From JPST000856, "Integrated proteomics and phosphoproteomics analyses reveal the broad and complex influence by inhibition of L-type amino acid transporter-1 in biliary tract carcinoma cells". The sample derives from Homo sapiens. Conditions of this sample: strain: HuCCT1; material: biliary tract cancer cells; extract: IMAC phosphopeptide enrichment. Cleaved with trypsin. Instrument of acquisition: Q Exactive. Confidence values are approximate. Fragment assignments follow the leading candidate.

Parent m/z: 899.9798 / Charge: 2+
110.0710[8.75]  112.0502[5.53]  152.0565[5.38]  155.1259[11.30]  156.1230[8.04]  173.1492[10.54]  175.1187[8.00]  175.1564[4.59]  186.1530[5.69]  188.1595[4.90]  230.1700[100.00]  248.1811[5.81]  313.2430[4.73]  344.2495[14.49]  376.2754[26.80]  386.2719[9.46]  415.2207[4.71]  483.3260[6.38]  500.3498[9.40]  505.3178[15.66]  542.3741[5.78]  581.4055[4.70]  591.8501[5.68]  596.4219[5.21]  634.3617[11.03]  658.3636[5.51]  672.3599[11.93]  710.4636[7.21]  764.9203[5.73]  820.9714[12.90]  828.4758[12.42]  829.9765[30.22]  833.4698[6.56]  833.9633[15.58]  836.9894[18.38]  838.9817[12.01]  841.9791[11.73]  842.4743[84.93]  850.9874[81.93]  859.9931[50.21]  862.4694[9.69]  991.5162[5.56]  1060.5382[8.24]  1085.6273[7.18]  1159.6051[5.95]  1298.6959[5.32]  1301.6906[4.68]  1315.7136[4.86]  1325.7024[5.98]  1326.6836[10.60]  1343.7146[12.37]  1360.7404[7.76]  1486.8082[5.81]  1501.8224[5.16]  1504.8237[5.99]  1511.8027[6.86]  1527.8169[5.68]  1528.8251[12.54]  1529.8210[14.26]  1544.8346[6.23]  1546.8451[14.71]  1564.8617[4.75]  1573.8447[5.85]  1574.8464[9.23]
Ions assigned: 376.2754 -> y1; 505.3178 -> y2; 634.3617 -> y3; 862.4694 -> y5; 991.5162 -> y6; 386.2719 -> b1; 542.3741 -> b2; 1060.5382 -> y7-H3PO4; 1159.6051 -> y8-H3PO4; 1315.7136 -> y9-H3PO4; 658.3636 -> y9-H3PO4++; 710.4636 -> b4-H3PO4; 1325.7024 -> b9-H3PO4; 850.9874 -> parent-H3PO4++; 230.1700 -> whole tag
Top hit: [TMT6plex]-RRVS[Phospho]EVEEEK[TMT6plex] (confident)
Modifications: a TMT 6/10/11-plex tag on the N-terminus, phosphorylation on S4 and a TMT 6/10/11-plex tag on K10 | Molecular formula: C67[13C]8H130N19[15N]2O27P | Calculated monoisotopic mass: 1797.9392 Da | Mass error: +3.3 ppm | From protein: U4/U6.U5 tri-snRNP-associated protein 1 (SART1, O43290)